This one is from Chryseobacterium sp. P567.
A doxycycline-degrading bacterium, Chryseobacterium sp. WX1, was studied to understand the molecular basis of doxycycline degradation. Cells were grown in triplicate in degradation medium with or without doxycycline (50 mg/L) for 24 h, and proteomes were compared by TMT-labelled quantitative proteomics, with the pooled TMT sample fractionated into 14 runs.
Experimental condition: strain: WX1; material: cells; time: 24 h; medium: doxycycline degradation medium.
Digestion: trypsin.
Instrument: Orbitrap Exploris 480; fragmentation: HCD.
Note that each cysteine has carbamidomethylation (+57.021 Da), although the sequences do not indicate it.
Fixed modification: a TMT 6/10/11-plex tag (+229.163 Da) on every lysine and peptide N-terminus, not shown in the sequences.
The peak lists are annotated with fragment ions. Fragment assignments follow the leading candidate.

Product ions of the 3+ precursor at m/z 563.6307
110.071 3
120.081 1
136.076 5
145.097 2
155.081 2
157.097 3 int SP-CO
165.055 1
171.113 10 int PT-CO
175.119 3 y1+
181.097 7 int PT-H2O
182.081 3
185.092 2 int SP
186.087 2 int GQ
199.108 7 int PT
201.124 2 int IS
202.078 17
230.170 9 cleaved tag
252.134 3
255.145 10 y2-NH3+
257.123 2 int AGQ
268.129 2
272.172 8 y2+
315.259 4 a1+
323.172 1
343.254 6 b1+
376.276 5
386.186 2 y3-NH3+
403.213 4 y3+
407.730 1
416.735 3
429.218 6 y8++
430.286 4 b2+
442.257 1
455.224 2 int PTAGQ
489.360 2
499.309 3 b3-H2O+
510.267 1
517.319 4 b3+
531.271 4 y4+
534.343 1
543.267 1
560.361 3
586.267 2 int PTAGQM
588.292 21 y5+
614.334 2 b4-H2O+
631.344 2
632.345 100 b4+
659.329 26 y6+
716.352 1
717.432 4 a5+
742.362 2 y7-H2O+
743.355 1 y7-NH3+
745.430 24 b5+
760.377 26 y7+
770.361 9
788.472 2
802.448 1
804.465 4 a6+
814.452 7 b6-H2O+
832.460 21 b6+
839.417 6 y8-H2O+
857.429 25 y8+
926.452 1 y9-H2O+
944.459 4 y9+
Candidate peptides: {"ISSDISPTAGQMPR": "secure, 99%"}
Formula: C68[13C]4H122N19[15N]O24S
Share of listed intensity explained: 83%
Bond coverage: 13 of 13
Observed mass: 1687.870 Da
Order taken from the database: none